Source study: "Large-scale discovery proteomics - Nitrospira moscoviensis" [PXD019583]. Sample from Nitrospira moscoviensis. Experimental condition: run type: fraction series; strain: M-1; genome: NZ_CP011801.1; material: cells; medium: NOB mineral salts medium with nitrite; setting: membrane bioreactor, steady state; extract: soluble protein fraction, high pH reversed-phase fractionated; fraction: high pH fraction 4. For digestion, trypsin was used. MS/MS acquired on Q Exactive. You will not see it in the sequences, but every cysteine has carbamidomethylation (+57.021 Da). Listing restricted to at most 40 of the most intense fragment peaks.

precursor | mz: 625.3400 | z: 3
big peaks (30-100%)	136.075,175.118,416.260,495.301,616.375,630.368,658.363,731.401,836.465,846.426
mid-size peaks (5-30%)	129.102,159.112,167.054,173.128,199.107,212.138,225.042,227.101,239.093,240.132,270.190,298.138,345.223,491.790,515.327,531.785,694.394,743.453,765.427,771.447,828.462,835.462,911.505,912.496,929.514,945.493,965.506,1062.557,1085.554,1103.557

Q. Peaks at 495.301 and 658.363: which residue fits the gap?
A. Subtraction gives 163.062, which matches the residue mass of tyrosine (Y) (163.063).

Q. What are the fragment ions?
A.
* 136.075 = imm(Y)
* 175.118 = y1
* 270.190 = b2
* 345.223 = y3
* 416.260 = y4
* 495.301 = b5
* 515.327 = y5
* 616.375 = y6
* 630.368 = a6
* 658.363 = b6
* 731.401 = y7
* 743.453 = a7
* 771.447 = b7
* 828.462 = b8
* 846.426 = y8
* 911.505 = b9-H2O
* 912.496 = b9-NH3
* 929.514 = b9
* 945.493 = y9
* 1085.554 = y11-H2O
* 1103.557 = y11

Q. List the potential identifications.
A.
1) RIPAGYIGTVDDTVAAVR (very high, 99%)

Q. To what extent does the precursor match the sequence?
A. A theoretical m/z of 625.3425 puts the error at -4.0 ppm.

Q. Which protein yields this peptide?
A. 3-oxoacyl-(Acyl-carrier-protein) reductase (fabG, A0A0K2GHN6), residues 204 to 221.

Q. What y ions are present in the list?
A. y1, y3, y4, y5, y6, y7, y8, y9 and y11.